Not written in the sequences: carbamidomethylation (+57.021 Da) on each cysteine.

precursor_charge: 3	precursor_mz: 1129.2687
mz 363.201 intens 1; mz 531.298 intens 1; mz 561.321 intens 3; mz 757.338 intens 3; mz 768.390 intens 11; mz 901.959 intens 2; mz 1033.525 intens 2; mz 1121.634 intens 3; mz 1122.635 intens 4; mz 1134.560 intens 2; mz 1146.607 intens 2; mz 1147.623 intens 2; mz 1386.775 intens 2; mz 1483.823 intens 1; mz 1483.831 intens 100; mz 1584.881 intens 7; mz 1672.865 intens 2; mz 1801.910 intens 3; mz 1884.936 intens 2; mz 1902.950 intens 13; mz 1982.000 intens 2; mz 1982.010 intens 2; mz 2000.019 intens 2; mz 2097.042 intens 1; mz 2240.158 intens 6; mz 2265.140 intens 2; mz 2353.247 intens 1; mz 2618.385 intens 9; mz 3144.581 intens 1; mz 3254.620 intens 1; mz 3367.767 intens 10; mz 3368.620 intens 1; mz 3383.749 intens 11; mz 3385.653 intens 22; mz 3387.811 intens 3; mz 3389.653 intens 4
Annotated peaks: {"y11": 1121.634, "y11(2+)": 561.321, "y14": 1386.775, "y15": 1483.823, "y16": 1584.881, "y23": 2240.158, "y24": 2353.247, "y27": 2618.385, "b8": 768.390, "b11": 1033.525, "b12": 1146.607, "b18": 1672.865, "b19": 1801.910, "b20": 1902.950, "b21": 2000.019, "b22": 2097.042, "b24": 2265.140, "b20-H2O": 1884.936, "b21-H2O": 1982.000, "internal PPPA": 363.201}
Leading candidate: LLPGDGSQPPALPAASEAETPPPAPAPSPLAELAR (90%)
Modifications: none
Molecular formula: C151H241N39O49
Monoisotopic mass: 3384.7565 Da
Precursor mass error: +8.2 ppm
Share of listed intensity explained: 31%
Cleavages seen: 9 of 34
Order taken from the database: L1-Q8, P9-A11, P13-A18, P23-A24, P25-R35

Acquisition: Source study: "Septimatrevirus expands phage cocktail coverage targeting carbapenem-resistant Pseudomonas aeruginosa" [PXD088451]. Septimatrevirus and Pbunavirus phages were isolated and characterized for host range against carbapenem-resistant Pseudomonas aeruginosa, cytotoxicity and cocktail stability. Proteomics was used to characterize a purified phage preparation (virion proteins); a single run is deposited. Proteins were proteolysed with trypsin. MS instrument: timsTOF HT.